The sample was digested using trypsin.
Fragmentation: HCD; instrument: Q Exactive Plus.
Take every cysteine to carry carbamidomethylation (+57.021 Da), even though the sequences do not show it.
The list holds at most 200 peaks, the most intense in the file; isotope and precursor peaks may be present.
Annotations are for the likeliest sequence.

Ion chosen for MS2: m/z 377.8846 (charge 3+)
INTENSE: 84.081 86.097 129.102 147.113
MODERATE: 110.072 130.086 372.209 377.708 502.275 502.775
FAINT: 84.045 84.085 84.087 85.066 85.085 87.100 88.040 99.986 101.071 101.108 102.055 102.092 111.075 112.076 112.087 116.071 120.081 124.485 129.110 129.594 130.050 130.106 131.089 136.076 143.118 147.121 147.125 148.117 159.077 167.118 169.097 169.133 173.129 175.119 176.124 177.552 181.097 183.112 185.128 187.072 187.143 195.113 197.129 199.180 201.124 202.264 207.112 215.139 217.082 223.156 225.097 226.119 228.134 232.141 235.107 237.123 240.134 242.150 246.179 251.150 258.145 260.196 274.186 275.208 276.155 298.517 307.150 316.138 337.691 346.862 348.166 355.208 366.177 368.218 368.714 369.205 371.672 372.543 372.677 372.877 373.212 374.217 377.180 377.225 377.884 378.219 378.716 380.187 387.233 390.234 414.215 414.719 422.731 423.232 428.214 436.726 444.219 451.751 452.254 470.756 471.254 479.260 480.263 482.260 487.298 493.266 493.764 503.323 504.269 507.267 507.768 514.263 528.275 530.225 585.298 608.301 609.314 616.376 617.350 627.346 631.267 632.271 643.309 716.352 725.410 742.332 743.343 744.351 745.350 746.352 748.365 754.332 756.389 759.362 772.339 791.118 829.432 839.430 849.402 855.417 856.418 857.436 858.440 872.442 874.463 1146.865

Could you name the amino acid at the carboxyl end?
Lysine, i.e. K.

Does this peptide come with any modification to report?
No.

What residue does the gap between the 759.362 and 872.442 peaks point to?
Difference 113.080, in line with leucine or isoleucine (L/I) (residue mass 113.084).

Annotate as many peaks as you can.
147.113 [y1 +K], 260.196 [y2 +L], 187.143 [y3 2+ +L], 617.350 [y5 +DE], 387.233 [y6 2+ +R], 451.751 [y7 2+ +E], 502.275 [y8 2+ +T], 759.362 [b6], 380.187 [b6 2+], 872.442 [b7 +L], 436.726 [b7 2+], 493.266 [b8 2+ +L], 129.102 [y1-H2O], 130.086 [y1-NH3], 493.764 [y8-NH3 2+], 307.150 [b5-NH3 2+], 742.332 [b6-NH3], 371.672 [b6-NH3 2+], 855.417 [b7-NH3], 428.214 [b7-NH3 2+], 101.108 [a1], 372.209 [parent-NH3 3+], 377.884 [parent 3+], 514.263 [internal RDEL], 84.045 [imm(E-H2O)], 84.081 [imm(K-NH3)], 86.097 [imm(L/I)], 88.040 [imm(D)], 102.055 [imm(E)], 112.087 [imm(R-NH3)], 87.100 [imm(L/I) isotope], 131.089 [y1-NH3 isotope], 148.117 [y1 isotope], 372.543 [parent-NH3 3+ isotope], 372.877 [parent-NH3 3+ 2nd isotope], 373.212 [parent-NH3 3+ 3rd isotope], 452.254 [y7 2+ isotope], 502.775 [y8 2+ isotope], 856.418 [b7-NH3 isotope]

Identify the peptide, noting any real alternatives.
KTERDELLK
Conf.: 0.99

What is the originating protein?
Programmed cell death 6-interacting protein (PDCD6IP, Q8WUM4), residues 699 to 707.

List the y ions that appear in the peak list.
y1, y2, y3, y5, y6, y7 and y8.